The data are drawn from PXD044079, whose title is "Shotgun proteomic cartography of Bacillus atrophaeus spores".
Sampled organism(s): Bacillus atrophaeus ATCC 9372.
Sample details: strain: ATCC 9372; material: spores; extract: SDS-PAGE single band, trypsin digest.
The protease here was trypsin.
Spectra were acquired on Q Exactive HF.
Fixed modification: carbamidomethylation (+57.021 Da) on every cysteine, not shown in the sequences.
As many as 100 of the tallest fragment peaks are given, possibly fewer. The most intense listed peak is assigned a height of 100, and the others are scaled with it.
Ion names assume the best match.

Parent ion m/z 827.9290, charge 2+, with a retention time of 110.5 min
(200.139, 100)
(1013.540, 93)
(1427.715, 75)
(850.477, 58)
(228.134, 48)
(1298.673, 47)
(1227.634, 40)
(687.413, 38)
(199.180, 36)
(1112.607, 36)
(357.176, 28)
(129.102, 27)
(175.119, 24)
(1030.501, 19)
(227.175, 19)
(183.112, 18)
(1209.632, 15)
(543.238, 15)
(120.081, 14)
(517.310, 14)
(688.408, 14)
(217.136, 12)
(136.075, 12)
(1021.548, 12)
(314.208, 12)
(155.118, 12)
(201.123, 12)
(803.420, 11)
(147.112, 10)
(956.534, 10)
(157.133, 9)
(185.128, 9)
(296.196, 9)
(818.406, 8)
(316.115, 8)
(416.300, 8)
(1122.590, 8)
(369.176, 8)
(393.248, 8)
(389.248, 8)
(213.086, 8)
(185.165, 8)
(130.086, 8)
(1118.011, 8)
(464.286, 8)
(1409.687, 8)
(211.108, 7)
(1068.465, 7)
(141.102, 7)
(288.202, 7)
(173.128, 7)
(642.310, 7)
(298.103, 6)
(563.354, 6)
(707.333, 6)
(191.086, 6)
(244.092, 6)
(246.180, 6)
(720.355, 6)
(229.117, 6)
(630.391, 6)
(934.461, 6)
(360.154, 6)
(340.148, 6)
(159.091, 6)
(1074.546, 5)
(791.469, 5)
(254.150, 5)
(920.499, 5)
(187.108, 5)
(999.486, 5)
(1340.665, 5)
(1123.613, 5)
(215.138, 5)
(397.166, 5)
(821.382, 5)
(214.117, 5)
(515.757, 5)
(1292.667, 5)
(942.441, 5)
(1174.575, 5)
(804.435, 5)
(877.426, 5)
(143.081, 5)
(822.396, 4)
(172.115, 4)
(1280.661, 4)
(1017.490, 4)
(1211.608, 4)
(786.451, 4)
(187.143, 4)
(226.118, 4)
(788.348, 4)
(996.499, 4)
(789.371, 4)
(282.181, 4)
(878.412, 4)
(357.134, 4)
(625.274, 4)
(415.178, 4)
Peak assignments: a2 (200.139) | y8 (1013.540) | y12 (1427.715) | y7 (850.477) | b2 (228.134) | y11 (1298.673) | y10 (1227.634) | y6 (687.413) | y9 (1112.607) | b3 (357.176) | y1 (175.119) | y10-H2O (1209.632) | b5 (543.238) | y4 (517.310) | Imm-Y (136.075) | int(EAD) (316.115) | y3 (389.248) | b2-NH3 (211.108) | y2 (288.202) | b6 (642.310) | int(EAD-H2O) (298.103) | y5 (630.391) | b3-NH3 (340.148) | int(TL) (215.138) | y11-H2O (1280.661) | int(TL-CO) (187.143) | b7-NH3 (788.348)
Leading candidate: NIEADVYYGIQTLR [confident, 99%]
Mods: none; Chemical formula: C74H115N19O24; Backbone bonds with an ion: 12 of 13; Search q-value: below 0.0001; Protein match: Aspartate ammonia-lyase (BATR1942_10070, A0ABM5LYH3); Observed mass: 1653.843 Da; Residues whose order the peaks leave open: N1-I2